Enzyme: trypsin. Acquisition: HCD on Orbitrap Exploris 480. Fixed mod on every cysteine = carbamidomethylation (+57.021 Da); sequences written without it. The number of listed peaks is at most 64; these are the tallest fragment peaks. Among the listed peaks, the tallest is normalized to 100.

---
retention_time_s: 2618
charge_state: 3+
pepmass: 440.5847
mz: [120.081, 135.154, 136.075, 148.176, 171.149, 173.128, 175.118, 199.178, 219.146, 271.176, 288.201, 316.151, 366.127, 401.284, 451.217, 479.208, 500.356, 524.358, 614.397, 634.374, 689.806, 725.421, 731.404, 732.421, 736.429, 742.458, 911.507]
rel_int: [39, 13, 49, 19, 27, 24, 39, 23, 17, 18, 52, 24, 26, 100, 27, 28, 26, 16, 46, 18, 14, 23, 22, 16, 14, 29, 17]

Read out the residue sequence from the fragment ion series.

Precursor at m/z 440.5847 and 3+, hence neutral mass 1318.732 Da.

y series from the C-terminal end, starting value H2O + H+ (19.018):
y1 175.118: +156.100 = R
y2 288.201: +113.083 = L/I
y3 401.284: +113.083 = L/I
y4 500.356: +99.072 = V
y5 614.397: +114.041 = N
y6 742.458: +128.061 = Q
Step from the last y ion to MH+: 577.28 = a gap, left open

b ions: N-terminus first, starting mass one proton (1.007):
b 316.151: +315.144 = a gap, left open
b 479.208: +163.057 = Y

Across the two ladders, b 479.208 to the complement of y 742.458: 99.08 = V

Partial sequence: <gap 315.144>YVQNVLLR. L = Leu or Ile.

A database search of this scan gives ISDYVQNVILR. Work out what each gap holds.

ISD weighs 315.143, for the gap of 315.144.
The peptide's calculated mass is 1318.725 Da.

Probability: 90%
Ions assigned:
  401.28 y3
  288.20 y2
  136.08 imm. Y
  614.40 y5
  175.12 y1
  742.46 y6
  479.21 b4
  451.22 a4
  500.36 y4
  366.13 int(SDY)
  316.15 b3
  173.13 a2
  725.42 y6-17
  271.18 y2-17